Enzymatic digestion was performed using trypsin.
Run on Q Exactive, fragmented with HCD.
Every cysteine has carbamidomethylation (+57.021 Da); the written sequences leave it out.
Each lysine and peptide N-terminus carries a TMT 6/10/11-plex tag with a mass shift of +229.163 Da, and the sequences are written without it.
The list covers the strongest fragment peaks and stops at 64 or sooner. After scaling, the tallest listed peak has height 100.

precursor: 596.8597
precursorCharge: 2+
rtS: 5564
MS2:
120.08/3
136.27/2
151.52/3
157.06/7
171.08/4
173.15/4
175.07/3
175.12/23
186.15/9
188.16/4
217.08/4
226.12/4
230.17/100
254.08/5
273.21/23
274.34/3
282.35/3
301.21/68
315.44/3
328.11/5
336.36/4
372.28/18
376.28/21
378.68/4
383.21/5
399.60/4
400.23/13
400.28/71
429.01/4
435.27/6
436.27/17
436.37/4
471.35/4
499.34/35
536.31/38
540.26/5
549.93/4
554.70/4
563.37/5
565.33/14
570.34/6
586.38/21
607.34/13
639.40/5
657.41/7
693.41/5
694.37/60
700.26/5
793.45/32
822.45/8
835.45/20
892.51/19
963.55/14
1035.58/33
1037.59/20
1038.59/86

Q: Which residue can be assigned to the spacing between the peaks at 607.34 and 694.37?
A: The gap comes to 87.03. The residue that fits is serine (S), residue mass 87.03.

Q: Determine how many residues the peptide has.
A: 7 residues.

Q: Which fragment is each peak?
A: y1 +K (376.28), y2 +C (536.31), y3 +A (607.34), y4 +S (694.37), y5 +V (793.45), y6 +V (892.51), b1 +A (301.21), b2 +V (400.28), b3 +V (499.34), b4 +S (586.38), b5 +A (657.41), b5-H2O (639.40), a1 (273.21), a2 (372.28), a3 (471.35), intact tag (230.17)

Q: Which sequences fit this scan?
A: AVVSACK
Estimated confidence: 99%
Runners-up: none close

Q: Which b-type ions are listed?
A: b1, b2, b3, b4 and b5.